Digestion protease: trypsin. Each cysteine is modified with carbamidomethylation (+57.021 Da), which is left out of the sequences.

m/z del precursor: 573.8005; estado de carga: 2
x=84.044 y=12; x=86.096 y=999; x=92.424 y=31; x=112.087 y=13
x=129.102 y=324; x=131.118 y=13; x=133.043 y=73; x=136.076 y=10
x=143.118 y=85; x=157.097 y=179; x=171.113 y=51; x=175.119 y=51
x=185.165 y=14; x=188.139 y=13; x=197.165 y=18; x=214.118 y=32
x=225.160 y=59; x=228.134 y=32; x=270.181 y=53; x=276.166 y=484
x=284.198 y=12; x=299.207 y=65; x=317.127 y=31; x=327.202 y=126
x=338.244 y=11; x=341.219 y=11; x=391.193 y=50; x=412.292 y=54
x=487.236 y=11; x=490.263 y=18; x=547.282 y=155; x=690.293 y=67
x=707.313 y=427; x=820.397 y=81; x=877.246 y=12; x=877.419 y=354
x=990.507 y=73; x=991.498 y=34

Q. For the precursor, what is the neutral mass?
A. Multiplying (m/z − 1.00728) by 2 gives a neutral mass of 1145.586 Da.

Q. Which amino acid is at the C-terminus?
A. R, arginine.

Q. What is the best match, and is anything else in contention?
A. GVLGICGVDTR (0.99)

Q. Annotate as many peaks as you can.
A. 175.119 y1; 276.166 y2; 391.193 y3; 490.263 y4; 547.282 y5; 707.313 y6; 820.397 y7; 877.419 y8; 990.507 y9; 157.097 b2; 270.181 b3; 327.202 b4; 690.293 y6-NH3; 129.102 a2; 299.207 a4; 143.118 internal LG-CO; 171.113 internal LG; 284.198 internal LGI; 317.127 internal CGV; 86.096 imm. L/I; 112.087 imm. R-NH3; 133.043 imm. C(cam)

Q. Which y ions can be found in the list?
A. y1, y2, y3, y4, y5, y6, y7, y8 and y9.

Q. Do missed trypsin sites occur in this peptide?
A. The peptide contains none.

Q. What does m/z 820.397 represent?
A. The peak at m/z 820.397 is assigned to y7, which represents the last 7 residues (ICGVDTR), charge 1+.

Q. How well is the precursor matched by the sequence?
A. Calculated m/z 573.8004 implies an error of +0.1 ppm.